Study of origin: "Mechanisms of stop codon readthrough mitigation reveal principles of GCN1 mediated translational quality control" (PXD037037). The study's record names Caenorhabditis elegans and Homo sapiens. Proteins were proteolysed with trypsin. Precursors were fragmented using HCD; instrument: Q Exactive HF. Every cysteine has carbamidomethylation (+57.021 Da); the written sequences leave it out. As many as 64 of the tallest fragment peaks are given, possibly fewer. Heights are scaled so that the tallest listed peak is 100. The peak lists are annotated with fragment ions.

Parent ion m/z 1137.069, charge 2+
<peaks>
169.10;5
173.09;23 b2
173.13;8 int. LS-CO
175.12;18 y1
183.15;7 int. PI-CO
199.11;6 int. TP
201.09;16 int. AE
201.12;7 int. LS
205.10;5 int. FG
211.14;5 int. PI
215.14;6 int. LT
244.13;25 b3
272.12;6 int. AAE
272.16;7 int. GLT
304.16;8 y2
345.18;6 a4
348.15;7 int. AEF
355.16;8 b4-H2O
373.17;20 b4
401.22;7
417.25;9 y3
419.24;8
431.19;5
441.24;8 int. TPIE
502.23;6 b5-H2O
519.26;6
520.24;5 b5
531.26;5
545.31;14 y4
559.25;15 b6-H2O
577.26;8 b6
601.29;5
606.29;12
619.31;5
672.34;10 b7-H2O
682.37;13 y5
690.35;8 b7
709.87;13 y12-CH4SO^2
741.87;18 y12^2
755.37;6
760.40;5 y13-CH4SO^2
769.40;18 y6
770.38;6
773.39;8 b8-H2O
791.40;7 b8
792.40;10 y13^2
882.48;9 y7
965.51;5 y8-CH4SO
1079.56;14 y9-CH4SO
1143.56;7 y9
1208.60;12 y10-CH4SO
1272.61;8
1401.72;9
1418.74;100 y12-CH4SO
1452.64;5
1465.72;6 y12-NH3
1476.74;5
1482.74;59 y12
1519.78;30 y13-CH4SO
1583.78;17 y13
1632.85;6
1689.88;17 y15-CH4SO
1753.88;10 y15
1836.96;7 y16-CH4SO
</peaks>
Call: TAAEFGLTPIENM[Oxidation]LSHQLER 99%
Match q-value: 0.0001; Protein: Peptidase M24 domain-containing protein (CELE_W08E12.7, Q9N5B3); Location: 184-203; Organism: Caenorhabditis elegans; Precursor neutral mass: 2272.123 Da